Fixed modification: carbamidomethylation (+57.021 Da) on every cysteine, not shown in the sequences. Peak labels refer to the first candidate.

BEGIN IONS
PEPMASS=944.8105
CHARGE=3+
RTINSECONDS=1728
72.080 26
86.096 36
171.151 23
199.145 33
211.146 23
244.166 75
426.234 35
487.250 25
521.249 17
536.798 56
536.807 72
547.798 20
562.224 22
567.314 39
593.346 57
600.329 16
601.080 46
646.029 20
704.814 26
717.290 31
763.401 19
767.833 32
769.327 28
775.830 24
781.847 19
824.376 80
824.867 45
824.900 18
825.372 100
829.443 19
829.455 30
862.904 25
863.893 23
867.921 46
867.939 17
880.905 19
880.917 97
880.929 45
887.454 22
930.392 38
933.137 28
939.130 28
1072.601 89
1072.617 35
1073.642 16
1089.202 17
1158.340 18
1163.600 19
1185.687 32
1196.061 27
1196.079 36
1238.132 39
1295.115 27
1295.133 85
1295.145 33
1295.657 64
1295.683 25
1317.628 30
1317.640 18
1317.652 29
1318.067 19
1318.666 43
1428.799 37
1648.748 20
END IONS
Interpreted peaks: {"y2 +PK": 244.166, "y4 +QD": 487.250, "y5 +I": 600.329, "y6 +Y": 763.401, "y9 +PLV": 1072.601, "y9++": 536.807, "y10 +I": 1185.687, "y10++": 593.346, "y22++": 1317.652, "b2 +VV": 199.145, "b13++": 767.833, "b14++ +L": 824.376, "b15++ +I": 880.917, "b22++": 1295.133, "a2": 171.151, "prec-NH3+++": 939.130, "internal PLNEL": 567.314, "imm V": 72.080, "imm L/I": 86.096}
Candidates, best first:
#1 VVSMDENFHPLNELIPLVYIQDPK, carrying a sodium ion in place of a proton (+21.982 Da) at an undetermined site (possible, 40%)

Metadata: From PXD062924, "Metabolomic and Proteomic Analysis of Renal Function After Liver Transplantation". Organism(s): Homo sapiens. The sample: run type: pooled QC; method: iterative MS/MS, 8 µl injection, HSA/immunoglobulin depleted. Protease: trypsin. How were the ions fragmented? By CID.